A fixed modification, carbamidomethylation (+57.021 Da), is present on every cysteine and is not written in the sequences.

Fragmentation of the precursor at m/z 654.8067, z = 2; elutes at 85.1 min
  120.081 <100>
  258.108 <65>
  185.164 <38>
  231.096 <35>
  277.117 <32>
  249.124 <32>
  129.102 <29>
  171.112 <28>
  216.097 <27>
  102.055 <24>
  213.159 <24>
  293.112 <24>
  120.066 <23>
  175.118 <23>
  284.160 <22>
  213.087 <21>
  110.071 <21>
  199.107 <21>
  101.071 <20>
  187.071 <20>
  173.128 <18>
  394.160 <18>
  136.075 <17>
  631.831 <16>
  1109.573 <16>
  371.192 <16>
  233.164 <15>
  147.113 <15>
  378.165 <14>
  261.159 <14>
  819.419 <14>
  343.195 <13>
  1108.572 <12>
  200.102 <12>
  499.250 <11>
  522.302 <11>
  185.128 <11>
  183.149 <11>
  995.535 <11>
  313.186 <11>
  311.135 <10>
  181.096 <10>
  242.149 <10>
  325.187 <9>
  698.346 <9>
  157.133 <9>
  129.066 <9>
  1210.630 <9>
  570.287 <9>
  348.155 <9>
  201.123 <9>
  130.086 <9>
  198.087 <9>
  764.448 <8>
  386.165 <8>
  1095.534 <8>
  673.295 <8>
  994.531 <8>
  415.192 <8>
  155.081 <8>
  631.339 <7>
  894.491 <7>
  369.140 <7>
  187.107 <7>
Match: ADALQAGASQFET - very high
Modifications: none | Error: -0.4 ppm | Intensity explained: 38% | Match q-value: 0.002 | Neutral mass: 1307.599 Da | Termini: one end was not made by the enzyme | Order not shown by the fragments: A1-D2, G7-A8, S9-E12
Labelled peaks:
- Q immonium, 101.07
- y1-H2O, 102.06
- y1, 120.07
- F immonium, 120.08
- b2, 187.07
- int GAS-H2O, 198.09
- int AGA, 200.10
- int GAS, 216.10
- y2-H2O, 231.10
- b3, 258.11
- int ALQ, 313.19
- a4, 343.20
- b4, 371.19
- y3-H2O, 378.17
- b5, 499.25
- b6, 570.29
- b8, 698.35

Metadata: Organism(s): Mus musculus. Conditions of this sample: genotype: wild type. Proteins were digested with trypsin. Instrument: Q Exactive Plus, HCD.